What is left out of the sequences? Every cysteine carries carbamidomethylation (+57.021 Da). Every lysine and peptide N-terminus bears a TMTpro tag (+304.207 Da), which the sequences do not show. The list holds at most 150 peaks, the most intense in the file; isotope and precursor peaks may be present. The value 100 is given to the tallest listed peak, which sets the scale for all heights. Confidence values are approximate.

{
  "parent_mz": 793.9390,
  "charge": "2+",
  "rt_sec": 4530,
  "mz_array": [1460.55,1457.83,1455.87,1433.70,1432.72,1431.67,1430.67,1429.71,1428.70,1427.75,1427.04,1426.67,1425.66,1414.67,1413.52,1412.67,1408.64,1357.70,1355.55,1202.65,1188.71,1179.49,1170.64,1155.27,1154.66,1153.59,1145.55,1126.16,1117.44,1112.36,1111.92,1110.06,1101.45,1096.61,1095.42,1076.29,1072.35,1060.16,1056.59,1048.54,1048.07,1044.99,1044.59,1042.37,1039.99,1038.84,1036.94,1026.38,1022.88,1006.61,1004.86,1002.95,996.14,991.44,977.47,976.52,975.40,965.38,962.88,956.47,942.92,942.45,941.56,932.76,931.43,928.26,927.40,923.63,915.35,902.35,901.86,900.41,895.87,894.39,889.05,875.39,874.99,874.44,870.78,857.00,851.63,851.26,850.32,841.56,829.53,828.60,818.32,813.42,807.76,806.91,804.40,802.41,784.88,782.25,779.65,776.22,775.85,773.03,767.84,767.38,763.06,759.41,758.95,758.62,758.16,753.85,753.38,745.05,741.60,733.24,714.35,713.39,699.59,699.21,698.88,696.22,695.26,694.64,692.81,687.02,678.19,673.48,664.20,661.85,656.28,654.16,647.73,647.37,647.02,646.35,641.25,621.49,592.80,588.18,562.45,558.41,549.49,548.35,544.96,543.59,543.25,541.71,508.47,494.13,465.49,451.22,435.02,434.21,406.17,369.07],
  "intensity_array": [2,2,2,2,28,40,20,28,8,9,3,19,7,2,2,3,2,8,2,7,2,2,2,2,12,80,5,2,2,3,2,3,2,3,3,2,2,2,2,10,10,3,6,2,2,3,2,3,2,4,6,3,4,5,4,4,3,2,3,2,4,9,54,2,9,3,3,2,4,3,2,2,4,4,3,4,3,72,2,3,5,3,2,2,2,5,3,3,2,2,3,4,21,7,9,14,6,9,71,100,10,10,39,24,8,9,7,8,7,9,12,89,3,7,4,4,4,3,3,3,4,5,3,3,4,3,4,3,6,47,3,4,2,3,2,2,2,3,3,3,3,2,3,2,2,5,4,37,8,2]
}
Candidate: EPDLDGLTGPLR
Probability: 99%
Close rivals: none
Modified residues: only the fixed ones; Formula: C63[13C]7H116N16[15N]2O23; Theoretical neutral mass: 1585.8636 Da; Precursor error: -0.1 ppm; Explained intensity: 37%; Order taken from the database: P10-L11
Peak identities: 406.17 = a1, 434.21 = b1, 435.02 = b1 M+1, 543.25 = y5, 646.35 = b3, 713.39 = y7, 714.35 = y7 M+1, 759.41 = b4, 784.88 = prec-H2O²⁺, 874.44 = b5, 931.43 = b6, 941.56 = y9, 942.45 = y9 M+1, 1044.59 = b7, 1056.59 = y10, 1145.55 = b8, 1153.59 = y11, 1154.66 = y11 M+1, 1202.65 = b9, 1412.67 = b11, 1413.52 = b11 M+1

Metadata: Species sampled: Streptomyces formicae. The proteins were cleaved with trypsin. Fragmentation was carried out by CID, with Orbitrap Eclipse as the instrument. MS2 resolution: low (0.5 m/z tolerance).